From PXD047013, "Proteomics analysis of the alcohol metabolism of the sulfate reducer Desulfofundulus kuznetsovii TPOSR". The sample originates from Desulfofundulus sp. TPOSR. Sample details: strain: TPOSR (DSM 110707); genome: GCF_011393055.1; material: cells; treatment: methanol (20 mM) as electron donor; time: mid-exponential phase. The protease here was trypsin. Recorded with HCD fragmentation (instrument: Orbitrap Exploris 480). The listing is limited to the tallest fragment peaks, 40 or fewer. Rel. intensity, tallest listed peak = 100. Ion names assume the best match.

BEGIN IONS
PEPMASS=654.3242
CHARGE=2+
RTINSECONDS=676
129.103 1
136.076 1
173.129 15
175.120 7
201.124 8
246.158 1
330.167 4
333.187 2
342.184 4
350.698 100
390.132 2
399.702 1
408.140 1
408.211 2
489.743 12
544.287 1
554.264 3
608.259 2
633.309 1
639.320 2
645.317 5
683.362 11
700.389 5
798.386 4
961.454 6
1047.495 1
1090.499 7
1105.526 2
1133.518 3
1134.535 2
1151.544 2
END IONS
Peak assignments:
m/z 350.698: y6++
m/z 173.129: a2+
m/z 489.743: y8++
m/z 683.362: y6-NH3+
m/z 201.124: b2+
m/z 175.120: y1+
m/z 1090.499: y9-NH3+
m/z 961.454: y8-NH3+
m/z 700.389: y6+
m/z 645.317: p-H2O++
m/z 798.386: y7-NH3+
m/z 330.167: b3+
m/z 342.184: y6-NH3++
m/z 1133.518: b10+
m/z 554.264: y9++
m/z 333.187: y3+
m/z 408.211: y7++
m/z 608.259: b5+
m/z 1105.526: a10+
m/z 390.132: internal-EYD-H2O
m/z 408.140: internal-EYD
m/z 399.702: y7-NH3++
m/z 246.158: y2+
m/z 136.076: imm. Y
Candidates:
- SIEYDPNRSAR | 99%
Modifications: none; Chemical formula: C54H86N18O20; Calculated monoisotopic mass: 1306.6266 Da; Mass error: +5.6 ppm; Matched intensity: 95%; Bonds covered: 7 of 10; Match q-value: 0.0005; Protein match: Large ribosomal subunit protein uL2 (rplB, A0A1M6G831); Protein positions: 80-90; Cleavage: one end was not made by the enzyme; Order not shown by the fragments: S1-I2, P6-R8